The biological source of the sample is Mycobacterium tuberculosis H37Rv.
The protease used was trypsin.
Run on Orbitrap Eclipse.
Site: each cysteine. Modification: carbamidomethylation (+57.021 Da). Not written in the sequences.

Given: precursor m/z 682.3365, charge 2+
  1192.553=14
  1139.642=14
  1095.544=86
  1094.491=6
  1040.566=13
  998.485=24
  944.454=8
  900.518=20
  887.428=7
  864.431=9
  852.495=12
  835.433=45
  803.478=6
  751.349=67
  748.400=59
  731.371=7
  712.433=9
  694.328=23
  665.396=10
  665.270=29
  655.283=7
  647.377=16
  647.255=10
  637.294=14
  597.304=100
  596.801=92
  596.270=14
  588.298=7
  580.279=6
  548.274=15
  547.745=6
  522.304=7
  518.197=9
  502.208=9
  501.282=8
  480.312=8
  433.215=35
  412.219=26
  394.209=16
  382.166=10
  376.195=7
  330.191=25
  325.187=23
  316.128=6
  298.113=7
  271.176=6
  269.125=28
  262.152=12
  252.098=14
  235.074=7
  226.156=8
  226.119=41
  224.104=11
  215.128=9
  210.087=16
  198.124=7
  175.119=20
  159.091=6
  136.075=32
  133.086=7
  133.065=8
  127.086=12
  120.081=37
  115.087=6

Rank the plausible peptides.
NGPPYSPEFISR - high

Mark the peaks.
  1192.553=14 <?>
  1139.642=14 <?>
  1095.544=86 <y9>
  1094.491=6 <?>
  1040.566=13 <?>
  998.485=24 <y8>
  944.454=8 <?>
  900.518=20 <?>
  887.428=7 <?>
  864.431=9 <?>
  852.495=12 <?>
  835.433=45 <y7>
  803.478=6 <?>
  751.349=67 <?>
  748.400=59 <y6>
  731.371=7 <y6-NH3>
  712.433=9 <?>
  694.328=23 <?>
  665.396=10 <?>
  665.270=29 <?>
  655.283=7 <?>
  647.377=16 <?>
  647.255=10 <?>
  637.294=14 <?>
  597.304=100 <y10^2 M+1>
  596.801=92 <y10^2>
  596.270=14 <?>
  588.298=7 <y10-NH3^2>
  580.279=6 <?>
  548.274=15 <y9^2>
  547.745=6 <?>
  522.304=7 <y4>
  518.197=9 <?>
  502.208=9 <?>
  501.282=8 <?>
  480.312=8 <?>
  433.215=35 <?>
  412.219=26 <?>
  394.209=16 <?>
  382.166=10 <?>
  376.195=7 <?>
  330.191=25 <?>
  325.187=23 <?>
  316.128=6 <?>
  298.113=7 <?>
  271.176=6 <?>
  269.125=28 <b3>
  262.152=12 <y2>
  252.098=14 <b3-NH3>
  235.074=7 <?>
  226.156=8 <?>
  226.119=41 <?>
  224.104=11 <?>
  215.128=9 <?>
  210.087=16 <?>
  198.124=7 <?>
  175.119=20 <y1>
  159.091=6 <?>
  136.075=32 <imm(Y)>
  133.086=7 <?>
  133.065=8 <?>
  127.086=12 <?>
  120.081=37 <imm(F)>
  115.087=6 <?>

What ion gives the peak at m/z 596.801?
Peak m/z 596.801 -> y10^2: the last 10 residues (PPYSPEFISR), charge 2+.

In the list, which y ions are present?
y1, y2, y4, y6, y7, y8, y9 and y10.

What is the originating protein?
Alpha/beta hydrolase (Rv0272c, P95229), residues 198 to 209.